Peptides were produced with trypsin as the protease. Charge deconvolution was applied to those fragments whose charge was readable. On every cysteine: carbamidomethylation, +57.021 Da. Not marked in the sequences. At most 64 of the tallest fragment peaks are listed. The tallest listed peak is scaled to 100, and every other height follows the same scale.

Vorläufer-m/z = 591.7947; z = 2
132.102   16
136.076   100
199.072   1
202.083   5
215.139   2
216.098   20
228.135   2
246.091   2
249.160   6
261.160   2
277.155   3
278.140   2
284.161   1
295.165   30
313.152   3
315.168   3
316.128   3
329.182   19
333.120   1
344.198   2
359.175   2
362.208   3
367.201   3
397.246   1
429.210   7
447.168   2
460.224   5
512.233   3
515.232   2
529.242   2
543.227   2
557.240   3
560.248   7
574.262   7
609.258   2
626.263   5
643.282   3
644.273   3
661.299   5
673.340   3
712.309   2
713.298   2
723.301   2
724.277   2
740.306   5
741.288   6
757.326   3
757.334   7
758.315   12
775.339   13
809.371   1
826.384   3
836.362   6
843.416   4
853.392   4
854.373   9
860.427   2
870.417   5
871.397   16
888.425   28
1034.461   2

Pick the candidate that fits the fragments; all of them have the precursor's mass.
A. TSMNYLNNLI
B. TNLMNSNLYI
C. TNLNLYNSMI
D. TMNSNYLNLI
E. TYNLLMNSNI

Chosen: B (TNLMNSNLYI). For the b and y ions, the match counts are 1 for A, 9 for B, 3 for C, 1 for D and 1 for E.

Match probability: 0.99
Fragment ions: 136.076: imm(Y) | 295.165: y2 | 888.425: b8 | 216.098: b2 | 329.182: b3 | 132.102: y1 | 871.397: b8-NH3 | 775.339: b7 | 758.315: b7-NH3 | 574.262: b5 | 429.210: int(NSNL) | 661.299: b6 | 202.083: int(NS) | 460.224: b4 | 870.417: b8-H2O | 316.128: int(NSN) | 644.273: b6-NH3 | 757.326: b7-H2O | 643.282: b6-H2O | 557.240: b5-NH3 | 277.155: y2-H2O | 315.168: int(SNL) | 1034.461: b9-NH3 | 359.175: int(NLM) | 228.135: int(NL) | 447.168: int(MNSN) | 246.091: int(MN) | 860.427: a8 | 199.072: b2-NH3